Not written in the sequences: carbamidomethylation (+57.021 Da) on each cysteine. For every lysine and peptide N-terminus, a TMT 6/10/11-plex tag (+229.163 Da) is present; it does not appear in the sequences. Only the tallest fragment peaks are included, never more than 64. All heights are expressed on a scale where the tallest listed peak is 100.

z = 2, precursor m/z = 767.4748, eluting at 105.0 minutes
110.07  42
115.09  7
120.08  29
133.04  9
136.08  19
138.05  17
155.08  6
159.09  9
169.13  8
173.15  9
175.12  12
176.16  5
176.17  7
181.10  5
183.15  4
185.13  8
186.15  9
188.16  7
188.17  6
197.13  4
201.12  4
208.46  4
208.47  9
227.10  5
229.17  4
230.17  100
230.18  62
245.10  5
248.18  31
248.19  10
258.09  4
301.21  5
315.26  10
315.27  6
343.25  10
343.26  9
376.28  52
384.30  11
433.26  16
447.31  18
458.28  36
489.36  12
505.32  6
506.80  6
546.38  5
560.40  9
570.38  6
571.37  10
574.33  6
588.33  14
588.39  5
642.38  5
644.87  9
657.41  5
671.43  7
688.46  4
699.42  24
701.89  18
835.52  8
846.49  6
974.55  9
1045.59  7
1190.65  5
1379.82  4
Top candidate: LDLQFQAIK 99%
PTMs: only the fixed ones
Molecular formula: C66[13C]8H122N14[15N]2O18
Theoretical neutral mass: 1532.9332 Da
Backbone bonds with an ion: 8 of 8
Protein: Transformation/transcription domain-associated protein (TRRAP, Q9Y4A5)
Species: Homo sapiens
Residues whose order the peaks leave open: none
Marked peaks:
110.07  42 = ?
115.09  7 = ?
120.08  29 = imm F
133.04  9 = ?
136.08  19 = ?
138.05  17 = ?
155.08  6 = ?
159.09  9 = ?
169.13  8 = ?
173.15  9 = ?
175.12  12 = ?
176.16  5 = ?
176.17  7 = ?
181.10  5 = ?
183.15  4 = ?
185.13  8 = ?
186.15  9 = ?
188.16  7 = ?
188.17  6 = ?
197.13  4 = ?
201.12  4 = ?
208.46  4 = ?
208.47  9 = ?
227.10  5 = ?
229.17  4 = ?
230.17  100 = cleaved tag
230.18  62 = ?
245.10  5 = ?
248.18  31 = ?
248.19  10 = ?
258.09  4 = ?
301.21  5 = ?
315.26  10 = a1
315.27  6 = ?
343.25  10 = b1
343.26  9 = ?
376.28  52 = y1
384.30  11 = ?
433.26  16 = ?
447.31  18 = ?
458.28  36 = b2
489.36  12 = y2
505.32  6 = ?
506.80  6 = ?
546.38  5 = ?
560.40  9 = y3
570.38  6 = ?
571.37  10 = b3
574.33  6 = ?
588.33  14 = ?
588.39  5 = ?
642.38  5 = ?
644.87  9 = ?
657.41  5 = ?
671.43  7 = y4-NH3
688.46  4 = y4
699.42  24 = b4
701.89  18 = ?
835.52  8 = y5
846.49  6 = b5
974.55  9 = b6
1045.59  7 = b7
1190.65  5 = ?
1379.82  4 = ?

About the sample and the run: This one is from Homo sapiens. Conditions of this sample: run type: fraction series; material: cells; fraction: 6. Enzymatic digestion was performed using trypsin. The peptide ions were fragmented by HCD; the mass spectrometer was Q Exactive HF.